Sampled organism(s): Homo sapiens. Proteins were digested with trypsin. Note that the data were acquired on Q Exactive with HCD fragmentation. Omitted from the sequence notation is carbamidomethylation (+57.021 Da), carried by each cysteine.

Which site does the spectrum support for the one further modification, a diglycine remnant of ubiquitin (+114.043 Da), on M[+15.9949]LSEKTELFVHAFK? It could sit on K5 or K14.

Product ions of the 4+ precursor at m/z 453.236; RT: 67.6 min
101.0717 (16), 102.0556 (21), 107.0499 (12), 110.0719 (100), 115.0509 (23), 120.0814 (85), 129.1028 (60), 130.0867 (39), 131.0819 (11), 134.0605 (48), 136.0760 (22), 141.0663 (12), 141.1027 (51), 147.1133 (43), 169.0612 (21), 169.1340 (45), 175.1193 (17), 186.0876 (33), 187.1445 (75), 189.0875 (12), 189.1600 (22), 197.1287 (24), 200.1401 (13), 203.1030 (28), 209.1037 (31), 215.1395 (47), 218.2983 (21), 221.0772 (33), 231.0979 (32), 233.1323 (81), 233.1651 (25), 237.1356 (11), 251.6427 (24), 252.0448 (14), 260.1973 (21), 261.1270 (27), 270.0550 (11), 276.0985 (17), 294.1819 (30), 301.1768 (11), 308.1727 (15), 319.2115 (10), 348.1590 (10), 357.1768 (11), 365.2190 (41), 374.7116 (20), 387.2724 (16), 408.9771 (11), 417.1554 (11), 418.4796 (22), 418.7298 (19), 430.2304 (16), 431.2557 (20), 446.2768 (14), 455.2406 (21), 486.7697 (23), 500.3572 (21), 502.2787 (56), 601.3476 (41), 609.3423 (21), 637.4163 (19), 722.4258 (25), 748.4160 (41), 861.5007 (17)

For y1 at 147.1133, y4 at 502.2787 and y6 at 748.4160, K5 gives a match and placement on K14 gives none. With the modification at K5, the peptide reads M[+15.9949]LSEK[+114.0429]TELFVHAFK.

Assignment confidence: 99%
Assignments: H immonium at 110.0719, F immonium at 120.0814, a2 at 233.1323, y1-H2O at 129.1028, y4 at 502.2787, y1 at 147.1133, y6 at 748.4160, y3 at 365.2190, y5 at 601.3476, y1-NH3 at 130.0867, y2 at 294.1819, b2 at 261.1270, b2-CH4SO at 197.1287, y4^2 at 251.6427, y8-H2O^2 at 486.7697, int(FVHA) at 455.2406, E immonium at 102.0556, y7^2 at 431.2557, y6^2 at 374.7116, y7 at 861.5007, int(VHA) at 308.1727, y5^2 at 301.1768, b3 at 348.1590